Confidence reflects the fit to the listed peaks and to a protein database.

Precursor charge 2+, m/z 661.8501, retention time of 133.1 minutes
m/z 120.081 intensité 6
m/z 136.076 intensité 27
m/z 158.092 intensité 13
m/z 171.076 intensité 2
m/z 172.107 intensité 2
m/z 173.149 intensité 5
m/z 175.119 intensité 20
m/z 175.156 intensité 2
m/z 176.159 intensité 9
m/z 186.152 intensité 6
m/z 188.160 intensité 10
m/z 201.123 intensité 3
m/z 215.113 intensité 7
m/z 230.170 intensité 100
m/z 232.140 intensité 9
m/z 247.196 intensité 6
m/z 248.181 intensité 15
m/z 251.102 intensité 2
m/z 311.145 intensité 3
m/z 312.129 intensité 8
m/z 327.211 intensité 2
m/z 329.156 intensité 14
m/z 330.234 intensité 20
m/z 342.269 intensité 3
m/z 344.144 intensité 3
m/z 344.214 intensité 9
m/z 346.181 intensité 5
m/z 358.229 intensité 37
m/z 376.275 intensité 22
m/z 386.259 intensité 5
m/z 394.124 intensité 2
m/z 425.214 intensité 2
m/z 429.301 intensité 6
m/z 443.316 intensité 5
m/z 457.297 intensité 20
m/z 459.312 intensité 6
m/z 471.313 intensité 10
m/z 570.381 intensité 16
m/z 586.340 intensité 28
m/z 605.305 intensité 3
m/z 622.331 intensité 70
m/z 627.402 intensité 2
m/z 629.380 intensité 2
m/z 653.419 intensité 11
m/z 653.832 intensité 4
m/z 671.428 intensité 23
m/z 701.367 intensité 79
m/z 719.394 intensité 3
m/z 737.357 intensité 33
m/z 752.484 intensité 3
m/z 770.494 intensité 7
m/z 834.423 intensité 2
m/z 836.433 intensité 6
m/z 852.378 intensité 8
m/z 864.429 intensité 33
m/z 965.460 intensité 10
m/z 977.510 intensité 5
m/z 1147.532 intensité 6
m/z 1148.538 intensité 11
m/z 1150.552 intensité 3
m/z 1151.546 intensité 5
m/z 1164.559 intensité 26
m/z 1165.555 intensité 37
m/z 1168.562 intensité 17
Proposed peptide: [TMT6plex]-QLDDYLNGR (confident, 99%)
Monoisotopic mass: 1321.6829 Da; Precursor error: +2.1 ppm; Share of listed intensity explained: 62%; Backbone bonds with an ion: 8 of 8; Termini: one end was not made by the enzyme; Order taken from the database: none
What each peak is: 136.076 imm Y, 158.092 y1-NH3, 175.119 y1, 215.113 y2-NH3, 230.170 cleaved tag, 232.140 y2, 329.156 y3-NH3, 330.234 a1, 344.144 internal-LDD, 346.181 y3, 358.229 b1, 394.124 internal-DDY, 443.316 a2, 471.313 b2, 586.340 b3, 605.305 y5-NH3, 622.331 y5, 701.367 b4, 737.357 y6, 836.433 a5, 852.378 y7, 864.429 b5, 965.460 y8, 977.510 b6

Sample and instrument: The sample analysed here came from Homo sapiens. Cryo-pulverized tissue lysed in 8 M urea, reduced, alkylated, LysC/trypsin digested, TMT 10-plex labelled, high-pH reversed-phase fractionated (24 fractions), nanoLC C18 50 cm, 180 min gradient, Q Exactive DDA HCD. Cleavage enzyme: trypsin. The measurements used Q Exactive as the mass spectrometer and HCD for fragmentation.